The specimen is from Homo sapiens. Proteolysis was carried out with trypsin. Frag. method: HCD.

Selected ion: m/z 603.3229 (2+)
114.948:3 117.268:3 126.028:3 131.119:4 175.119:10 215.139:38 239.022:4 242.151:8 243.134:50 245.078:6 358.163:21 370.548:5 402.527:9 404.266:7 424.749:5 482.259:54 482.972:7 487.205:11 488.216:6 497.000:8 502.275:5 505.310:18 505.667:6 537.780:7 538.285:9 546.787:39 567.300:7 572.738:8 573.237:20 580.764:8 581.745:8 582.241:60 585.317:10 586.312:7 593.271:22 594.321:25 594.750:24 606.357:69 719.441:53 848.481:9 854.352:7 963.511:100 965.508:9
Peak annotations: 175.119 is y(1) +R; 404.266 is y(3) +TK; 505.310 is y(4) +T; 606.357 is y(5) +T; 719.441 is y(6) +L; 848.481 is y(7) +E; 424.749 is y(7)++; 963.511 is y(8) +D; 482.259 is y(8)++; 546.787 is y(9)++ +Q(+0.98); 243.134 is b(2) +LQ(+0.98); 358.163 is b(3) +D; 487.205 is b(4) +E; 537.780 is y(9)-H2O++; 215.139 is a(2); 594.321 is parent-H2O++; 245.078 is Q(+0.98)D internal; 538.285 is y(9)-H2O++ isotope
Candidate peptides: {"LQ(+0.98)DELTTTKR": "99%"}
Calculated monoisotopic mass: 1204.6299 Da | Precursor mass error: +1.1 ppm | Bond coverage: 8 of 9 | From protein: Protein phosphatase 1 regulatory subunit 21 (PPP1R21, Q6ZMI0) | Protein's organism: Homo sapiens | Neutral mass: 1204.631 Da | Order taken from the database: T8-K9